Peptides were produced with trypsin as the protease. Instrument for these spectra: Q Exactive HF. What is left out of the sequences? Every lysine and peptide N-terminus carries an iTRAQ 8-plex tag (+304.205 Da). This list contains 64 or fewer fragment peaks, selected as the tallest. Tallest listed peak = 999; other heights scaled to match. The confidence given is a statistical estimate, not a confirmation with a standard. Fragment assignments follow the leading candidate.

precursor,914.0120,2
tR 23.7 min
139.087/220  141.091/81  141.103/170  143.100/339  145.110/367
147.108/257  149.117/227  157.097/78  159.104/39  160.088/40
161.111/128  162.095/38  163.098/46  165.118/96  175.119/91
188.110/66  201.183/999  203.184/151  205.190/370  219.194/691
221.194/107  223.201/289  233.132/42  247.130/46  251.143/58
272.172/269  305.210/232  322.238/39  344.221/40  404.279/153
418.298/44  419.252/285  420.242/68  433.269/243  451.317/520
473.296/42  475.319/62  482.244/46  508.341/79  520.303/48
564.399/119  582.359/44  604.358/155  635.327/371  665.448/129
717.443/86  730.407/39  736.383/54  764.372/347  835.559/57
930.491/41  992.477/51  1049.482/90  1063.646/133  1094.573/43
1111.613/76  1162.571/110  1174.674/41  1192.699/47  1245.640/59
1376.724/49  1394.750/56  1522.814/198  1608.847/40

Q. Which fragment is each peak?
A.
cleaved tag 305.210
b1 419.252
y1 451.317
b2 520.303
y2 564.399
b3 635.327
y3 665.448
b4 764.372
y5 835.559
b6 992.477
b7 1049.482
y7 1063.646
b8 1162.571
y8-H2O 1174.674
y8 1192.699
b10 1376.724

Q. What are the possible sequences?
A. NTDEPMGITLK (prob. 99%)

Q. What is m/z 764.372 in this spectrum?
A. The ion b4 gives the peak at m/z 764.372; it corresponds to the first 4 residues (NTDE), charge 1+.

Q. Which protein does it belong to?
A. Peripheral plasma membrane protein CASK (A0A3Q1FW10), residues 512 to 522 (other genes whose proteins hold it: 8).